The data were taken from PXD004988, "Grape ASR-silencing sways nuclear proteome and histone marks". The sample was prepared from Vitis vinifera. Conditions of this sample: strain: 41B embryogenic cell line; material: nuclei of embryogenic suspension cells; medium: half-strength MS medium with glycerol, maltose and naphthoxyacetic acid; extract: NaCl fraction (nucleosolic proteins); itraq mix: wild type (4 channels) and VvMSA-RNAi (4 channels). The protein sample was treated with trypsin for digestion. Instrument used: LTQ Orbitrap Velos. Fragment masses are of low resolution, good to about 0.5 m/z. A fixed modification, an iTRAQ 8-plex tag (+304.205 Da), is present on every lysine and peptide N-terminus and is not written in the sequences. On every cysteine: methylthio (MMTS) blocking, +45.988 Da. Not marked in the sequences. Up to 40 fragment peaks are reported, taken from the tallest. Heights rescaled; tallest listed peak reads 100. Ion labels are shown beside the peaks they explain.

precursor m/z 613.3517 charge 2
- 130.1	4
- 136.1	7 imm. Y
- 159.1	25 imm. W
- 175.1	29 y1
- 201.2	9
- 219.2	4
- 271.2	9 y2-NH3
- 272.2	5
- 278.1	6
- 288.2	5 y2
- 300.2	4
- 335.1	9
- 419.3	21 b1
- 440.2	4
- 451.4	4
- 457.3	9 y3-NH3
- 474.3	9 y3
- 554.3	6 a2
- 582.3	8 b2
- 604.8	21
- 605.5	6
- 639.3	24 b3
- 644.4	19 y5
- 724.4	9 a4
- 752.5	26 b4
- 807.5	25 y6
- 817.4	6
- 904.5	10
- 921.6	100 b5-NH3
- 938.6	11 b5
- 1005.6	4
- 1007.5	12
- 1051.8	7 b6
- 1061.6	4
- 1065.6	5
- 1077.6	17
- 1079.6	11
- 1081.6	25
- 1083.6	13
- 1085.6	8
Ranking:
#1 NYGIWLR, 0.98
Molecular formula: C51[13C]7H88N15[15N]O13
Explained intensity: 65%
Bonds covered: 6 of 6
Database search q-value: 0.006